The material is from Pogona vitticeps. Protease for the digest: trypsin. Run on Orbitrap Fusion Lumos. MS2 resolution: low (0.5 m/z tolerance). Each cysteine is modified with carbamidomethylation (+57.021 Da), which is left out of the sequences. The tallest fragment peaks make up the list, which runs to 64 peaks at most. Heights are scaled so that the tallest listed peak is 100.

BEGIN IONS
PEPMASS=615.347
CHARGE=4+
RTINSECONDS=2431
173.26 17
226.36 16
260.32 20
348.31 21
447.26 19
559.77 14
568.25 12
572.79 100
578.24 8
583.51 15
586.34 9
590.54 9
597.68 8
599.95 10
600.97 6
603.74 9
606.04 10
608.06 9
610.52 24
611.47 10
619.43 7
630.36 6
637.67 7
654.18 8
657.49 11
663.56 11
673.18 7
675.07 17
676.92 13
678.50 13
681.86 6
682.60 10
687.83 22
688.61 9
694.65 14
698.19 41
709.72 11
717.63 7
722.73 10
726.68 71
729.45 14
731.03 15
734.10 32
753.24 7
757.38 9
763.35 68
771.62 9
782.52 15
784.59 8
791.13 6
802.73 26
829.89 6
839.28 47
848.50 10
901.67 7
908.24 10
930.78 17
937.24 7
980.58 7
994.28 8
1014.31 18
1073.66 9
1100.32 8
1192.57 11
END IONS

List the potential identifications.
TAPKTSPVPKPSRPPTSVSAPDLK
Probability: 99%

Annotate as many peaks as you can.
173.26 -> b2+ | 260.32 -> y2+ | 586.34 -> b6+ | 630.36 -> y6+ | 654.18 -> y19+++ | 717.63 -> y14-H2O++ | 726.68 -> y14++ | 729.45 -> y7+ | 734.10 -> b22+++ | 771.62 -> b15++ or b23+++ | 782.52 -> b8+ | 839.28 -> y16++ | 937.24 -> y18++ | 980.58 -> y19++ | 994.28 -> b20++ | 1100.32 -> b22++

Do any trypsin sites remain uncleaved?
The number of missed sites is 1: after K4.

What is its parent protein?
Microtubule-associated protein (LOC110082539, A0ABM5GME4), residues 2273 to 2296.

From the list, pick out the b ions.
b2, b6, b8, b20 and b22.